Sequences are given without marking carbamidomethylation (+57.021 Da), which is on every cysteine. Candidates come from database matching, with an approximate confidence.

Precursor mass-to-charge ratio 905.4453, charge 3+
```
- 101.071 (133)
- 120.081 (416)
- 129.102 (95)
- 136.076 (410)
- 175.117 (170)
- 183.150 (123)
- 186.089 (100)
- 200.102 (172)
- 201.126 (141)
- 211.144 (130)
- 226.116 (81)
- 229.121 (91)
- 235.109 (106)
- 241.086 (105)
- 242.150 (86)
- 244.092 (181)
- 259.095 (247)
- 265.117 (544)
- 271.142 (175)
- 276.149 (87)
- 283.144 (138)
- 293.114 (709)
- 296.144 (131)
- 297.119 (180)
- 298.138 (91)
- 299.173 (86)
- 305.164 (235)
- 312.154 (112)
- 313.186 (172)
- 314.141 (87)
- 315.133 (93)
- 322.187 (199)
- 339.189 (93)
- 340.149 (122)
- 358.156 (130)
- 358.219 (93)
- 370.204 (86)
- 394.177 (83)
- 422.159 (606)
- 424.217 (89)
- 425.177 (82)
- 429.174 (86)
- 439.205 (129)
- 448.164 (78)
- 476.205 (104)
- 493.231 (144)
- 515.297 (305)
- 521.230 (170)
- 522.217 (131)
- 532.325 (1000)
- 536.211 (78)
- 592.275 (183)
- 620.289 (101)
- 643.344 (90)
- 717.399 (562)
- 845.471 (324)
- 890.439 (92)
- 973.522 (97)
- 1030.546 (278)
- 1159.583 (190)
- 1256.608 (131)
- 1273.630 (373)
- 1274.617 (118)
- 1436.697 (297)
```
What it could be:
#1 YEEVVAQALQFYNEGQQGQPLFR [confident]
Elemental formula: C123H180N32O38; Calculated mass: 2713.3136 Da; Mass error: +0.2 ppm; Matched intensity: 76%; Precursor neutral mass: 2713.314 Da
Fragment ions: 101.071 Imm-Q; 120.081 Imm-F; 136.076 Imm-Y; 175.117 y1; 183.150 int PL-CO; 186.089 int GQ; 200.102 int AQ; 201.126 int EV-CO; 211.144 int PL; 229.121 int EV; 242.150 int LQ; 244.092 int NE; 259.095 int EE; 265.117 a2; 271.142 int AQA; 293.114 b2; 299.173 int VAQ; 305.164 y2-NH3; 313.186 int QAL; 322.187 y2; 422.159 b3; 429.174 int NEGQ; 493.231 a4; 515.297 y4-NH3; 521.230 b4; 532.325 y4; 620.289 b5; 643.344 y5-NH3; 717.399 y6; 845.471 y7; 890.439 b8; 973.522 y8; 1030.546 y9; 1159.583 y10; 1256.608 y11-NH3; 1273.630 y11; 1436.697 y12

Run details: Species of origin: Oryctolagus cuniculus cuniculus. The study asks whether 18 generations of selection for daily growth in a paternal rabbit line changed seminal traits, seminal plasma and sperm proteome, and fertility, comparing two groups re-derived from vitrified embryos. This dataset is the spectral library for spermatozoon membrane proteins, built from a pool of all membrane samples. The sample: strain: paternal line R; material: spermatozoa. Protease used: trypsin. Note that the instrument was TripleTOF 5600.